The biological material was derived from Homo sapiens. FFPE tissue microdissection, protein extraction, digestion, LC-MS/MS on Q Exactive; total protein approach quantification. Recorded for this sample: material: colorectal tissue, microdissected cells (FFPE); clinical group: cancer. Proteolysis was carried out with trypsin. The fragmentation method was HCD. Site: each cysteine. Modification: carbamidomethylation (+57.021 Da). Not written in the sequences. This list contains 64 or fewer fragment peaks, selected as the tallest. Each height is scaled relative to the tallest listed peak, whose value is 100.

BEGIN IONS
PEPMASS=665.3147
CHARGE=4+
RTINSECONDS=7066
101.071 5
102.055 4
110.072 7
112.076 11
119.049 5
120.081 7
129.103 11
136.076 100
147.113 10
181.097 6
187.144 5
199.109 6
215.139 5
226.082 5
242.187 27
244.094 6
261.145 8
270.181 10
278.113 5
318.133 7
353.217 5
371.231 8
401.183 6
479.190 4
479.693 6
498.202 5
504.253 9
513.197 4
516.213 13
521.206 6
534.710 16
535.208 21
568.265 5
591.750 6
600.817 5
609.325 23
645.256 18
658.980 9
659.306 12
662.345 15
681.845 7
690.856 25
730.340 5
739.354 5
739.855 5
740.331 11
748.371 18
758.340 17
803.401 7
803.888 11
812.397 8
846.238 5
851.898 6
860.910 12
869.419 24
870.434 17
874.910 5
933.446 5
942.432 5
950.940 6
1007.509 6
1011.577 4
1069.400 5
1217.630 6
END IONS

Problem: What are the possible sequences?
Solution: PTMADELYNQDYPIHSVEDRHK
Certainty: almost certain
Other possibilities: none in contention

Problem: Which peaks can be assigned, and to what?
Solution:
| m/z | ion |
|---|---|
| 147.113 | y1 |
| 870.434 | y7 |
| 1007.509 | y8 |
| 504.253 | y8^2 |
| 1217.630 | y10 |
| 609.325 | y10^2 |
| 690.856 | y11^2 |
| 748.371 | y12^2 |
| 812.397 | y13^2 |
| 869.419 | y14^2 |
| 950.940 | y15^2 |
| 199.109 | b2 |
| 401.183 | b4 |
| 516.213 | b5 |
| 645.256 | b6 |
| 758.340 | b7 |
| 129.103 | y1-18 |
| 600.817 | y10-17^2 |
| 681.845 | y11-18^2 |
| 739.354 | y12-18^2 |
| 739.855 | y12-17^2 |
| 803.401 | y13-18^2 |
| 803.888 | y13-17^2 |
| 860.910 | y14-17^2 |
| 942.432 | y15-17^2 |
| 181.097 | b2-18 |
| 498.202 | b5-18 |
| 740.331 | b7-18 |
| 730.340 | a7 |
| 244.094 | internal QD |
| 278.113 | internal YN |
| 101.071 | immonium Q |
| 102.055 | immonium E |
| 110.072 | immonium H |
| 136.076 | immonium Y |

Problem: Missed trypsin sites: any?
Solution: 1 (after R20).

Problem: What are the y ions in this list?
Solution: y1, y7, y8, y10, y11, y12, y13, y14 and y15.

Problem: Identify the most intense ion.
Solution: Assignment for m/z 136.076: immonium Y, i.e. the immonium ion of tyrosine.